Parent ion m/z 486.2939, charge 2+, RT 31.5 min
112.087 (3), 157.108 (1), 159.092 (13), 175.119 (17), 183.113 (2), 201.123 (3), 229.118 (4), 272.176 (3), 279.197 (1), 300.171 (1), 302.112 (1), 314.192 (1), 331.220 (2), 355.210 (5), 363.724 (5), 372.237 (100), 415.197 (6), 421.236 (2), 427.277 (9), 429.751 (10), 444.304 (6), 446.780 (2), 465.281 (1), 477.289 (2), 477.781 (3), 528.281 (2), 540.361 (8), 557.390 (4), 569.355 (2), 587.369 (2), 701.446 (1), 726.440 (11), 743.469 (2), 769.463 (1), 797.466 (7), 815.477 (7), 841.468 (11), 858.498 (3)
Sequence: LDWILRR
Est. probability: 0.99
Runners-up: nothing close
Calculated monoisotopic mass: 970.5712 Da | Precursor mass error: +2.1 ppm | Explained intensity: 92% | Backbone bonds with an ion: 6 of 6 | From protein: Phosphoenolpyruvate carboxykinase [GTP] (pckG, B2URF0) | Protein positions: 524-530 | Species: Akkermansia muciniphila | Residues the ladder does not order: none
Annotated peaks: 175.119: y1+, 331.220: y2+, 444.304: y3+, 557.390: y4+, 279.197: y4++, 743.469: y5+, 372.237: y5++, 858.498: y6+, 429.751: y6++, 229.118: b2+, 415.197: b3+, 528.281: b4+, 797.466: b6+, 157.108: y1-H2O+, 314.192: y2-NH3+, 427.277: y3-NH3+, 540.361: y4-NH3+, 726.440: y5-NH3+, 363.724: y5-NH3++, 841.468: y6-NH3+, 421.236: y6-NH3++, 201.123: a2+, 477.289: p-H2O++, 477.781: p-NH3++, 272.176: internal WI-CO, 300.171: internal WI, 302.112: internal DW, 569.355: internal WILR, 112.087: immonium R-NH3, 159.092: immonium W

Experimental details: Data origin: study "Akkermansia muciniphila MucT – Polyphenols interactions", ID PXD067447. Sampled organism(s): Akkermansia muciniphila ATCC BAA-835. Sample details: strain: MucT (ATCC BAA-835); material: cells; medium: basal medium; treatment: vehicle control; time: 21 h. The protease used was trypsin. Mass spectrometer: Orbitrap Exploris 480. Fragmentation method: HCD.